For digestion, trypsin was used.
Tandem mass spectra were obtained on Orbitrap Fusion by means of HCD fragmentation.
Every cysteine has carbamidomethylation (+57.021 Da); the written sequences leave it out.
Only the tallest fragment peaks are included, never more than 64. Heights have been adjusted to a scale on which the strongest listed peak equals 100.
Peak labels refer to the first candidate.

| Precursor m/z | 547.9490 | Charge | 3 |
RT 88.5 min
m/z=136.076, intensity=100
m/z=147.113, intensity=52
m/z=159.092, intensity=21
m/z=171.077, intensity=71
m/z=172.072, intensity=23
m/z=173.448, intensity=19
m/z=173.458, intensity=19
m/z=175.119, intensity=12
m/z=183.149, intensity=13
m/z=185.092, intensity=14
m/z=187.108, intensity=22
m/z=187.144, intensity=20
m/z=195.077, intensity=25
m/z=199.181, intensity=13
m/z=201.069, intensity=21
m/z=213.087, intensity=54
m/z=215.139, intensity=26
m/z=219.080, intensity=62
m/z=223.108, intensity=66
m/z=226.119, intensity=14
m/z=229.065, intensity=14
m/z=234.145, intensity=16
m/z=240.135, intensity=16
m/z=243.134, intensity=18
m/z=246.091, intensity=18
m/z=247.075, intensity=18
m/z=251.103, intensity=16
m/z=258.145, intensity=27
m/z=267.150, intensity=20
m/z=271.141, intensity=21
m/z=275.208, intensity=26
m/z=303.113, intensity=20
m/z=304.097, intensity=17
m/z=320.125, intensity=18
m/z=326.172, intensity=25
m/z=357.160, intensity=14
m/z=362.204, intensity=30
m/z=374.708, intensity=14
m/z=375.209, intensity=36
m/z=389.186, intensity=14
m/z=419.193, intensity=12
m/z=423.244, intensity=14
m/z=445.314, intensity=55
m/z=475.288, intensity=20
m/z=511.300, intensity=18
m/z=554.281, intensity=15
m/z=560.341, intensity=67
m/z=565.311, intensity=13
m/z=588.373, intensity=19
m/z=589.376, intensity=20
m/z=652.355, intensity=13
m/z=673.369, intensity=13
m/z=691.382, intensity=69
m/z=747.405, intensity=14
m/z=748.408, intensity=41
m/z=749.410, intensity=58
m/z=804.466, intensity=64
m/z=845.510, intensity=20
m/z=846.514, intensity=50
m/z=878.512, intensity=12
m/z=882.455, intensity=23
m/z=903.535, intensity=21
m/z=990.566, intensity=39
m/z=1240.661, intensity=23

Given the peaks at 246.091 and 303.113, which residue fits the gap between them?
gap=57.022; residue=glycine (G); residue mass=57.021

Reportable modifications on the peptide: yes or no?
Yes, namely deamidation on N11.

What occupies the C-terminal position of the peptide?
K (lysine).

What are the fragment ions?
136.076 → imm. Y
147.113 → y1
229.065 → b2-NH3
246.091 → b2
271.141 → NGV internal
275.208 → y2
303.113 → b3
304.097 → MN[+0.9840]G internal
445.314 → y4
560.341 → y5
691.382 → y6
804.466 → y7
903.535 → y8
990.566 → y9
1240.661 → y11

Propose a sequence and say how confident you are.
#1 MNGVSYSVLMN[+0.9840]GLKK | high